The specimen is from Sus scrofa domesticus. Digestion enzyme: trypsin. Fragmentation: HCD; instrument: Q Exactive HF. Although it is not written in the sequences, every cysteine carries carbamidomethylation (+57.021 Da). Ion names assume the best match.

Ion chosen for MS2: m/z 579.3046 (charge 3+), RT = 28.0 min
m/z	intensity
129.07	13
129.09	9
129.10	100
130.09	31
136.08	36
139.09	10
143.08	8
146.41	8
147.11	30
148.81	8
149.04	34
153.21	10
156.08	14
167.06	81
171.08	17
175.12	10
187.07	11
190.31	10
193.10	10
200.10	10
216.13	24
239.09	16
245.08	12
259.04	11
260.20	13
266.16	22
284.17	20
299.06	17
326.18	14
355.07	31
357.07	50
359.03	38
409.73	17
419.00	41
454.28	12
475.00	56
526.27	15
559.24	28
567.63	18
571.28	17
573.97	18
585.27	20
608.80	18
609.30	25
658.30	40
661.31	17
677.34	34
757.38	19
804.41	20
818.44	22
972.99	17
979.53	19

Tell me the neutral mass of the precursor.
Using (m/z − 1.00728) × 3, the mass is 1734.892 Da.

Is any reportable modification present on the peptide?
The answer is no.

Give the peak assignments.
y1-H2O at 129.10 | y1-NH3 at 130.09 | y1 at 147.11 | y2-H2O at 266.16 | y2 at 284.17 | y4 at 454.28 | b5 at 559.24 | b11^2 at 585.27 | b6 at 658.30 | b13^2 at 677.34 | b7 at 757.38 | y15^2 at 804.41 | y9 at 979.53

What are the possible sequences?
KGEDEVVTSSHLAVHK
Probability correct: 0.99

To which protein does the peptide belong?
Titin (A0A480SN35), residues 13709 to 13724; it is shared, with other genes numbering 19.

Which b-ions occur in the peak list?
b5, b6, b7, b11 and b13.